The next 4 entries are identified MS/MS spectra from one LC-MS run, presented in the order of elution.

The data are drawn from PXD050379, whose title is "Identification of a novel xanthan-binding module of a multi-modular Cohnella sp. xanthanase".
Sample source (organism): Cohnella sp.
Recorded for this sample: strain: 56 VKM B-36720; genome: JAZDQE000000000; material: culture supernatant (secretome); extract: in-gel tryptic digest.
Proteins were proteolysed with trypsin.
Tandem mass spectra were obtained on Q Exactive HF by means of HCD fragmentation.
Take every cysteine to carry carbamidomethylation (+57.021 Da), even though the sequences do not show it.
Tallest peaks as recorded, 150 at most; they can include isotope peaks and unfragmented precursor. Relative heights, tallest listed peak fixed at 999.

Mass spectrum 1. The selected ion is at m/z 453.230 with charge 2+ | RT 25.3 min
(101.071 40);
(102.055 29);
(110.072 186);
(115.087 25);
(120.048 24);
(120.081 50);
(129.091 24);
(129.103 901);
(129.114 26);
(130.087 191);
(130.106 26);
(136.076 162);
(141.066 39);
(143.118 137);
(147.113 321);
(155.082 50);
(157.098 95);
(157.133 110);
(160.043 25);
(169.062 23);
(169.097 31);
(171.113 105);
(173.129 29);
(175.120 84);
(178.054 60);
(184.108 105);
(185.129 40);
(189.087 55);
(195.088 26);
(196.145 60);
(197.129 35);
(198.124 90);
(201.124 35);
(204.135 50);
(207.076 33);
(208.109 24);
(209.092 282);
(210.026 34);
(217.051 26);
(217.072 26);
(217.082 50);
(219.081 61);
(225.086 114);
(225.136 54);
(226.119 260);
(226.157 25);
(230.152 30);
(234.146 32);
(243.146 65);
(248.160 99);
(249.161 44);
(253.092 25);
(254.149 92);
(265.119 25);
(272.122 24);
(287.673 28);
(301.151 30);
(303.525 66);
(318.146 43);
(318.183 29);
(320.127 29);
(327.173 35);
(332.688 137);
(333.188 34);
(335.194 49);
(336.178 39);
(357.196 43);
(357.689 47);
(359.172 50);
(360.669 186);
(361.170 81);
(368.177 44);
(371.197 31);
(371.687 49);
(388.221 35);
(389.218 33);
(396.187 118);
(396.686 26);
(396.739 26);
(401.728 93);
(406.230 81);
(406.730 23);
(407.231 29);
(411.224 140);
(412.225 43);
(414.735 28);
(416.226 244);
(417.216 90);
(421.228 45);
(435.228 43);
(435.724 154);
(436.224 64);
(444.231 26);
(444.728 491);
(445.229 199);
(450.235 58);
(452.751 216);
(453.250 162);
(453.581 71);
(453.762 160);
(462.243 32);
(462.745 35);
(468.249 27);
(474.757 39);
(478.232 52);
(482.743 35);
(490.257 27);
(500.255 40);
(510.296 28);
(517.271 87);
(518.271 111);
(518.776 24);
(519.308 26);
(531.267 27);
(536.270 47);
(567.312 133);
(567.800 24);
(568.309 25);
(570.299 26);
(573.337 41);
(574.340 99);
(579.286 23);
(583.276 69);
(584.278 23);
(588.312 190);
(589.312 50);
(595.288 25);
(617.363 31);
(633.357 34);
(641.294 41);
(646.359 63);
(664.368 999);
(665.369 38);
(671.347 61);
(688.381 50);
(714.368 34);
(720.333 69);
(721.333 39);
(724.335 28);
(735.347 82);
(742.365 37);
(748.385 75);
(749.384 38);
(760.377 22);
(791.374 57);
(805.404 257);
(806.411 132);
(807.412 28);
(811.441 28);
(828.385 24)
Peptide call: GLM[Oxidation]ATPSGR
Confidence: fairly confident
Peak identities: 416.226 y4+; 588.312 y6+; 143.118 a2+; 171.113 b2+; 254.149 b3-CH4SO+; 517.271 y5+; 175.120 y1+; 735.347 y7+; 671.347 y7-CH4SO+; 589.312 y6+ isotope; 359.172 y7-H2O++; 421.228 prec-CH4SO++; 368.177 y7++; 318.146 b3+; 336.178 y7-CH4SO++; 570.299 y6-H2O+; 129.114 Imm-R

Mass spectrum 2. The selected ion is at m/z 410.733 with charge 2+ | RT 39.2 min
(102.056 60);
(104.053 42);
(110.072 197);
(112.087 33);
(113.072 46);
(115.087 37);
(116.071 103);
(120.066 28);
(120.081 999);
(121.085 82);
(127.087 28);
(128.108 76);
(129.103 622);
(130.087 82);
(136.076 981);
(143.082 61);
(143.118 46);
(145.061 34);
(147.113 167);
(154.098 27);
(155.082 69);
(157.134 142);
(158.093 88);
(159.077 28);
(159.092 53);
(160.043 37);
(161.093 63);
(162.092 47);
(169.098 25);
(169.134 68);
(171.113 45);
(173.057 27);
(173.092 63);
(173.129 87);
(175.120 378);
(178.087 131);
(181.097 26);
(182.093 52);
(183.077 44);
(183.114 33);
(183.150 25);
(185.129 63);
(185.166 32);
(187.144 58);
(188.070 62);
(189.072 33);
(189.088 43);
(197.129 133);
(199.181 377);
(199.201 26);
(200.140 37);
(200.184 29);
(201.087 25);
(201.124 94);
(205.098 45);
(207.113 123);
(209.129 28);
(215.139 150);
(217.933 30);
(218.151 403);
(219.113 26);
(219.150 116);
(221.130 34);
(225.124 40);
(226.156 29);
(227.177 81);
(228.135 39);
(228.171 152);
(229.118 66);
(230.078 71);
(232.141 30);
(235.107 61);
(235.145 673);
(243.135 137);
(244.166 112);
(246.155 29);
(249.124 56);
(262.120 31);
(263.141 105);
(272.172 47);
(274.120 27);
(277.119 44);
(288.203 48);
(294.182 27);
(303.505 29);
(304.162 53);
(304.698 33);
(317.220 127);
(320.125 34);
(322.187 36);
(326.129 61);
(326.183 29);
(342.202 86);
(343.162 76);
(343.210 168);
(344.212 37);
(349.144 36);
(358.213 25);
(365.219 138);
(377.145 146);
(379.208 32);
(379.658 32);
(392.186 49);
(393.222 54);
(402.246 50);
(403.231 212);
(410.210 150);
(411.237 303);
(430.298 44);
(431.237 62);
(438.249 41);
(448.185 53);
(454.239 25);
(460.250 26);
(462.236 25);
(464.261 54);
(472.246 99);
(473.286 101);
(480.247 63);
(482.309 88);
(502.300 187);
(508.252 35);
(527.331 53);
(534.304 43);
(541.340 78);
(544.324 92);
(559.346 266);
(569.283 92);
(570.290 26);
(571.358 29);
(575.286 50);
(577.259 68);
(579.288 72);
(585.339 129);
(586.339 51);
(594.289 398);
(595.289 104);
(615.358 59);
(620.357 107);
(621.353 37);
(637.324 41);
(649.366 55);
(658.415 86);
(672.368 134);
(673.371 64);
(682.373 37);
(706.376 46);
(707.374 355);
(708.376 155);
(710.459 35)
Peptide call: ILNDFAK
Confidence: confident
Peak identities: 120.081 Imm-F; 129.103 y1-H2O+; 218.151 y2+; 594.289 y5+; 199.181 a2+; 707.374 y6+; 147.113 y1+; 708.376 y6+ isotope; 377.145 int. NDF; 365.219 y3+; 595.289 y5+ isotope; 201.124 y2-NH3+; 130.087 y1-NH3+; 121.085 Imm-F isotope; 227.177 b2+; 343.162 int. LND; 577.259 y5-NH3+; 480.247 y4+; 448.185 int. NDFA; 200.140 y2-H2O+; 200.184 a2+ isotope; 462.236 y4-H2O+

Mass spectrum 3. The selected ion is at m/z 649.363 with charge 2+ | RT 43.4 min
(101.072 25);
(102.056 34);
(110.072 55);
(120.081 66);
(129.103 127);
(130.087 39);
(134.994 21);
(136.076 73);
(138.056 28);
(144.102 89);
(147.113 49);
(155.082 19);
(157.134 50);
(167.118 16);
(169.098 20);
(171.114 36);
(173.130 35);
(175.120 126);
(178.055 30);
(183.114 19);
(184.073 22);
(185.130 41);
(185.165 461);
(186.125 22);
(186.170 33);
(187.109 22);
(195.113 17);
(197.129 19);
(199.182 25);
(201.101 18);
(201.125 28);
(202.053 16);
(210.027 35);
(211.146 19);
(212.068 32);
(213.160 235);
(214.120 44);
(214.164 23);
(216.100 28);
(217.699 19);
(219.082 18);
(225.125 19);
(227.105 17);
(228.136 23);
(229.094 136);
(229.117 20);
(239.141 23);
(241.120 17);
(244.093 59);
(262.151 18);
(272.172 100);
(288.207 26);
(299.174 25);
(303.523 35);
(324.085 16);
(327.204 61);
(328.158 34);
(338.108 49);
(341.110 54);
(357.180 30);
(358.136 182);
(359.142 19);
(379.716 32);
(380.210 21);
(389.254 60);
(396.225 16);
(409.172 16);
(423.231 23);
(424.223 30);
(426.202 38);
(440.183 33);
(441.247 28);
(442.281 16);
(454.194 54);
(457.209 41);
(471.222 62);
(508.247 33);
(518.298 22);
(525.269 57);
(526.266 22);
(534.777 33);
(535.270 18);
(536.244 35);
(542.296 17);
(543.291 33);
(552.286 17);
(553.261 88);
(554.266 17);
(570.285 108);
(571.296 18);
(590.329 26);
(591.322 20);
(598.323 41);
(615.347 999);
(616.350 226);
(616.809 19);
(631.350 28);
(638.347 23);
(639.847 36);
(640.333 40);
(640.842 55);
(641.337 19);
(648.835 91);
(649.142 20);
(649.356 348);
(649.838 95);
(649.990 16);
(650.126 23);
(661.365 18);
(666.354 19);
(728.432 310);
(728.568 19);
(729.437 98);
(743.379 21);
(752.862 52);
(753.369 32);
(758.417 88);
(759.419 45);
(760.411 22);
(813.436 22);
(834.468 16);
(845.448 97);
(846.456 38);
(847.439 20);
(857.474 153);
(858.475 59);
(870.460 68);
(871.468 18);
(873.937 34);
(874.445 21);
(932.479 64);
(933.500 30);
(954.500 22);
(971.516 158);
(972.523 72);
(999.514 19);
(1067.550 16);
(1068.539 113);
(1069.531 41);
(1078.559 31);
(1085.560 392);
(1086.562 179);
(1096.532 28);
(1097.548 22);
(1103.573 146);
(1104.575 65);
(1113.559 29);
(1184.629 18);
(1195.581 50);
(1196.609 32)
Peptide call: IVNNEIPETLR
Confidence: confident
Peak identities: 615.347 y5+; 185.165 a2+; 1085.560 y9+; 728.432 y6+; 213.160 b2+; 616.350 y5+ isotope; 358.136 int. NNE; 1086.562 y9+ isotope; 971.516 y8+; 857.474 y7+; 229.094 int. NN; 175.120 y1+; 1068.539 y9-NH3+; 570.285 b5+; 729.437 y6+ isotope; 553.261 b5-NH3+; 972.523 y8+ isotope; 471.222 int. NNEI; 327.204 b3+; 389.254 y3+; 858.475 y7+ isotope; 244.093 int. NE; 640.842 prec-NH3++; 214.120 int. VN; 598.323 y5-NH3+; 457.209 int. VNNE; 102.056 Imm-E; 543.291 y9++; 534.777 y9-NH3++; 186.170 a2+ isotope; 357.180 int. NEI; 424.223 b4-NH3+; 441.247 b4+; 216.100 int. NE-CO; 288.207 y2+; 299.174 y5-H2O++; 214.164 b2+ isotope; 186.125 int. VN-CO; 954.500 y8-NH3+; 518.298 y4+; 211.146 int. IP; 359.142 int. NNE isotope; 666.354 b6-NH3+; 1184.629 y10+; 227.105 int. PE; 542.296 a5+; 554.266 b5-NH3+ isotope; 1067.550 y9-H2O+

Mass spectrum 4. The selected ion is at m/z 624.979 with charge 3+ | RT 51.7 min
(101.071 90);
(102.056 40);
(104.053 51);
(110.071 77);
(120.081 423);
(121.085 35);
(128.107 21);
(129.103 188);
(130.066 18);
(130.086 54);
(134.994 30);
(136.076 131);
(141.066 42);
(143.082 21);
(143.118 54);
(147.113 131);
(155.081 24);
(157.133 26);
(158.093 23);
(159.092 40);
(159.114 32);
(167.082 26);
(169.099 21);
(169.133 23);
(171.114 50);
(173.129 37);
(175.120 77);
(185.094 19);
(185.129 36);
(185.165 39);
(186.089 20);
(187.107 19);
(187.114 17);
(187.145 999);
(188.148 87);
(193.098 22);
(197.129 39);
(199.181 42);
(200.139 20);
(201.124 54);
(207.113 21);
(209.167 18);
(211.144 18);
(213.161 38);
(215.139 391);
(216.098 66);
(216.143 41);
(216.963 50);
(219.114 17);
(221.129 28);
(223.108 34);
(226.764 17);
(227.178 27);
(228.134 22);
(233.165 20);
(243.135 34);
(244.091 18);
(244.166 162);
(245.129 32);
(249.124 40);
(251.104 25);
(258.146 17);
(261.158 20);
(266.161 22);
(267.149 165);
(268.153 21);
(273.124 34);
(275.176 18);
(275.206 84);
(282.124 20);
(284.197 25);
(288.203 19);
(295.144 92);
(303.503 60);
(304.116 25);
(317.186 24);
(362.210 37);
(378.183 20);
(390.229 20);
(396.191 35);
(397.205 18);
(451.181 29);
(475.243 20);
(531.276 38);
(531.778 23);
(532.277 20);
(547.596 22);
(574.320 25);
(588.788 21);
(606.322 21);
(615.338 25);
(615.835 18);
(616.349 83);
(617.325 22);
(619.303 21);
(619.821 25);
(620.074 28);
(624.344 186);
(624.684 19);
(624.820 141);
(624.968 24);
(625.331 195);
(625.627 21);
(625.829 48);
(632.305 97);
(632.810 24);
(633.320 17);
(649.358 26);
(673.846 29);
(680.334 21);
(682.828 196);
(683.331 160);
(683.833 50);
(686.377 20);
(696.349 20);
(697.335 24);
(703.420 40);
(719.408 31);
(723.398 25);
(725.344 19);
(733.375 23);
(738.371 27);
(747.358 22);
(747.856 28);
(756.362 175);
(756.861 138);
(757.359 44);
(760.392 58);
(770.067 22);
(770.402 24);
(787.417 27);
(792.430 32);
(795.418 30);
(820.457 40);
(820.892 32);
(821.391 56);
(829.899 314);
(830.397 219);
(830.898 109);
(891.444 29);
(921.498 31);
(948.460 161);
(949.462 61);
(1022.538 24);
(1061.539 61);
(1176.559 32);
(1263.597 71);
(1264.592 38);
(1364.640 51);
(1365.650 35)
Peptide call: TLFFTSDLGMNQQDKK
Confidence: confident
Peak identities: 187.145 a2+; 120.081 Imm-F; 215.139 b2+; 829.899 y14++; 830.397 y14++ isotope; 682.828 y12++; 129.103 y1-H2O+; 756.362 y13++; 267.149 int. FF-CO; 948.460 y8+; 683.331 y12++ isotope; 756.861 y13++ isotope; 147.113 y1+; 830.898 y14++ 2nd isotope; 632.305 y11++; 295.144 int. FF; 101.071 Imm-Q; 188.148 a2+ isotope; 275.206 y2+; 1263.597 y11+; 216.098 int. QD-CO; 1061.539 y9+; 949.462 y8+ isotope; 760.392 y6+; 821.391 y14-NH3++; 143.118 int. LG-CO; 130.086 y1-NH3+; 104.053 Imm-M; 1364.640 y12+; 683.833 y12++ 2nd isotope; 171.114 int. LG; 757.359 y13++ 2nd isotope; 216.143 b2+ isotope; 249.124 int. FT; 197.129 b2-H2O+; 531.276 y9++; 1264.592 y11+ isotope; 362.210 b3+; 121.085 Imm-F isotope; 396.191 int. FFT; 1365.650 y12+ isotope; 820.892 y14-H2O++; 1176.559 y10+; 891.444 y7+; 451.181 int. FTSD; 221.129 int. FT-CO; 747.856 y13-NH3++; 304.116 int. TSD; 632.810 y11++ isotope; 531.778 y9++ isotope; 747.358 y13-H2O++; 619.303 prec-NH3+++; 268.153 int. FF-CO isotope; 588.788 y10++; 378.183 int. FFT-H2O; 233.165 int. LF-CO; 532.277 y9++ 2nd isotope; 261.158 int. LF; 390.229 y3+; 187.107 y3-NH3++; 244.091 int. QD